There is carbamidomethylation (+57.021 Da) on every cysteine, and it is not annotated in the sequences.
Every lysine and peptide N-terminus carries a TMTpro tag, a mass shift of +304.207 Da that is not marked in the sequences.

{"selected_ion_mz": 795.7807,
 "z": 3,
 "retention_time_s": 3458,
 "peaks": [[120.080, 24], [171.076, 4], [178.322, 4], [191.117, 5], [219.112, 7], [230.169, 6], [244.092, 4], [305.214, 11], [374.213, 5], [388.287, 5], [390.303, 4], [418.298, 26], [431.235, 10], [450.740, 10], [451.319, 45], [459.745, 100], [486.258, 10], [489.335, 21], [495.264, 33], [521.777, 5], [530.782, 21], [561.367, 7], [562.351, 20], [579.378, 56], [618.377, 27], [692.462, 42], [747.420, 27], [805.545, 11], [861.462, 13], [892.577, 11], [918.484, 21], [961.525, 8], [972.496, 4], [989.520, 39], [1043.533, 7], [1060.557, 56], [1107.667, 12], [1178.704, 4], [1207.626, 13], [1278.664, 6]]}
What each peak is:
  451.319 y1 +K
  579.378 y2 +Q
  692.462 y3 +I
  805.545 y4 +L
  892.577 y5 +S
  1107.667 y8 +GGT
  1178.704 y9 +A
  418.298 b1 +I
  489.335 b2 +A
  618.377 b3 +E
  747.420 b4 +E
  861.462 b5 +N
  918.484 b6 +G
  989.520 b7 +A
  1060.557 b8 +A
  1207.626 b9 +F
  1278.664 b10 +A
  561.367 y2-H2O
  562.351 y2-NH3
  972.496 b7-NH3
  1043.533 b8-NH3
  390.303 a1
  961.525 a7
  191.117 internal-AF-CO
  219.112 internal-AF
  244.092 internal-EN
  120.080 Imm-F
  305.214 tag ion
Leading candidate: IAEENGAAFAGGTSLIQK
Chance of being right: 99%
Molecular formula: C93[13C]14H175N23[15N]4O33; Precursor mass error: +0.3 ppm; Bond coverage: 15 of 17; Protein: Large ribosomal subunit protein uL1m (MRPL1, Q9BYD6); Protein positions: 169-186; Organism: Homo sapiens; Stretches of unproven order: G11-T13

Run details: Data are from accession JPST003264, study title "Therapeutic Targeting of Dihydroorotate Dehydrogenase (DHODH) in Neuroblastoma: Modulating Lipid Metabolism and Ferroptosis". Taxon: Homo sapiens. The sample: strain: SK-N-BE(2)C; material: cells; medium: DMEM with 10% fetal bovine serum; mixed conditions: Regorafenib vs DMSO vehicle, DHODH shRNA knockdown vs LacZ control; fraction: fraction 7. The enzyme used for digestion was trypsin. Run on Orbitrap Fusion Lumos, fragmented with HCD.